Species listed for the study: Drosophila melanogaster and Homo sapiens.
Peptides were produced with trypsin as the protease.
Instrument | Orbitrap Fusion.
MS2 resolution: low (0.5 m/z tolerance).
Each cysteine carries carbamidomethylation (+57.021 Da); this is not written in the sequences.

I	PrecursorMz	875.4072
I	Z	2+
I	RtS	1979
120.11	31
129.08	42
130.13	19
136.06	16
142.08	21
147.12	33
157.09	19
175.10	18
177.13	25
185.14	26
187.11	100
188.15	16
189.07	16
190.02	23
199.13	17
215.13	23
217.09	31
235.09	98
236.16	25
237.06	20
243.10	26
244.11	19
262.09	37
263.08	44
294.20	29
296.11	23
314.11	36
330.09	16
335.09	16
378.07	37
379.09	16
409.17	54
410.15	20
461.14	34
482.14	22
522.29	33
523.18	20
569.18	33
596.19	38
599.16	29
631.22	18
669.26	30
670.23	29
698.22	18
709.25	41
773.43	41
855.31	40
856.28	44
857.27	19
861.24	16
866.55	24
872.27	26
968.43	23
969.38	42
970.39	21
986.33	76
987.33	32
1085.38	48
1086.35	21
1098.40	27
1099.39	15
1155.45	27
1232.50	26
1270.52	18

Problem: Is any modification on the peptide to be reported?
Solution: No, there is none to report.

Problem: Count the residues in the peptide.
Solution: It has 14 residues.

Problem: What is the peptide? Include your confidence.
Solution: GFPSEFVNYLNFCR, 99%

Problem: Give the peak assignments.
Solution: 187.11 -> b2-H2O | 986.33 -> y7 | 1085.38 -> y8 | 773.43 -> y12++ | 709.25 -> y5 | 596.19 -> y4 | 987.33 -> y7 isotope | 120.11 -> Imm-F | 1232.50 -> y9 | 872.27 -> y6 | 177.13 -> a2 | 866.55 -> parent-H2O++ | 482.14 -> y3 | 1086.35 -> y8 isotope | 157.09 -> y1-H2O | 175.10 -> y1 | 335.09 -> y2 | 861.24 -> b8-NH3 | 136.06 -> Imm-Y

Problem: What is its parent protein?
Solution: Discs overgrown protein kinase (dco, O76324, Drosophila melanogaster), residues 243 to 256.

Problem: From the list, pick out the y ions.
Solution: y1, y2, y3, y4, y5, y6, y7, y8, y9 and y12.

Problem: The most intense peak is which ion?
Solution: You are looking at b2-H2O at m/z 187.11, which corresponds to the first 2 residues (GF), charge 1+ after loss of water.